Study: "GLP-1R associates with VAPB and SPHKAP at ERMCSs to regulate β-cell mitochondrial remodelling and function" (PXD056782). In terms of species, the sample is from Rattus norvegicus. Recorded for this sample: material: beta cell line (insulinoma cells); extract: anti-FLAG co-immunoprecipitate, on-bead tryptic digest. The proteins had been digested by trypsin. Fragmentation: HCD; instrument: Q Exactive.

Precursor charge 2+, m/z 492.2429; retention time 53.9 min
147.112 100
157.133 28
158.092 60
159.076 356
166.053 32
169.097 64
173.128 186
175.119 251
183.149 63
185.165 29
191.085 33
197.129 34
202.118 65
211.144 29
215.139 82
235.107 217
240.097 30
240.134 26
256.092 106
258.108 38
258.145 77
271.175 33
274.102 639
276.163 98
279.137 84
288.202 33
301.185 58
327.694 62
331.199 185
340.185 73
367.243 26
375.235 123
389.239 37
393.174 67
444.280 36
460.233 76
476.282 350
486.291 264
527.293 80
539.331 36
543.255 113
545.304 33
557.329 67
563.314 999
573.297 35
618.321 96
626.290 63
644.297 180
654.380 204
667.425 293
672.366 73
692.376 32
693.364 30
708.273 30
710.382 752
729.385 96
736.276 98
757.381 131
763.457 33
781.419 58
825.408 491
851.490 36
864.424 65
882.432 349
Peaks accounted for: 175.12 -> y1 | 288.20 -> y2 | 375.24 -> y3 | 476.28 -> y4 | 563.31 -> y5 | 710.38 -> y6 | 825.41 -> y7 | 882.43 -> y8 | 159.08 -> b2 | 274.10 -> b3 | 158.09 -> y1-NH3 | 271.18 -> y2-NH3 | 545.30 -> y5-H2O | 692.38 -> y6-H2O | 864.42 -> y8-H2O | 256.09 -> b3-H2O | 235.11 -> int. FS
Likeliest peptide: TGDFSTSLR
Estimated probability: 99%
Molecular formula: C41H66N12O16 | Calculated mass: 982.4720 Da | Error: -0.7 ppm | Intensity explained: 57% | Cleavages seen: 8 of 8 | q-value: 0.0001 | Measured neutral mass: 982.471 Da | Stretches of unproven order: none